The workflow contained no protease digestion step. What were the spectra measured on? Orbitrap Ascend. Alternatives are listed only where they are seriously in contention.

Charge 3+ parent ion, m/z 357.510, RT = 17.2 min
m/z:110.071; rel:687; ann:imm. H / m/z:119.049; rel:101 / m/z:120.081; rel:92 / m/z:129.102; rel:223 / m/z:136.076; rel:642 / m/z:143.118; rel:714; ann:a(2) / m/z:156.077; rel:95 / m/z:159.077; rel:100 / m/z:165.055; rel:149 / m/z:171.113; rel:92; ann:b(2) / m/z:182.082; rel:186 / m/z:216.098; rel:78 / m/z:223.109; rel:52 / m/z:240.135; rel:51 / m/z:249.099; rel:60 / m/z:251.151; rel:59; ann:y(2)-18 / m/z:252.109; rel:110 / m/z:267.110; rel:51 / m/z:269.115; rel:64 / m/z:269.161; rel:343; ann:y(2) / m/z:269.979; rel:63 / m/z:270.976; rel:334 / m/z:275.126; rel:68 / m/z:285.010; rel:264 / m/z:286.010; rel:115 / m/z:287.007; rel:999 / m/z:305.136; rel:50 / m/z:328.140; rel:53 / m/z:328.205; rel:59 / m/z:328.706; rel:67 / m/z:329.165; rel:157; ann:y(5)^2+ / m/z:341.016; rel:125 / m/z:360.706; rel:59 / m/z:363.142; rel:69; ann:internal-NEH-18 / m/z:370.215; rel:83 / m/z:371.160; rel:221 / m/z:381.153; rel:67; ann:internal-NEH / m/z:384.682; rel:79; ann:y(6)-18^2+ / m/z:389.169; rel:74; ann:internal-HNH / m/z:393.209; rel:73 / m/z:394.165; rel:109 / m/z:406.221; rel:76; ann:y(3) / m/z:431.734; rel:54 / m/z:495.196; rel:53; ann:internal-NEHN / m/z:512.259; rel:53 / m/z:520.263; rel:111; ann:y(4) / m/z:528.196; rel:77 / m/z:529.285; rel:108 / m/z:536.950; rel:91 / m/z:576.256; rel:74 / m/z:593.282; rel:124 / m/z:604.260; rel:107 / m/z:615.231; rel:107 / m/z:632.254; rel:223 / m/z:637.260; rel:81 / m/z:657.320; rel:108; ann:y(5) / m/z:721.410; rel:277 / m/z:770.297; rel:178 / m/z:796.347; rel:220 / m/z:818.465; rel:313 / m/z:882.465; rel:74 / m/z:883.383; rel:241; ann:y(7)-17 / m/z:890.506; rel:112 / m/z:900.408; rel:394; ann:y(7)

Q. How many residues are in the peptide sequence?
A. Residue count: 9.

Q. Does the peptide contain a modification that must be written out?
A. Negative.

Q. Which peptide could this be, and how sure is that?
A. GLNEHNHHL (0.99)

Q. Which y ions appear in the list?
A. y2, y3, y4, y5 and y7.

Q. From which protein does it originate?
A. C-terminal-binding protein 1 (CTBP1, Q13363), residues 238 to 246.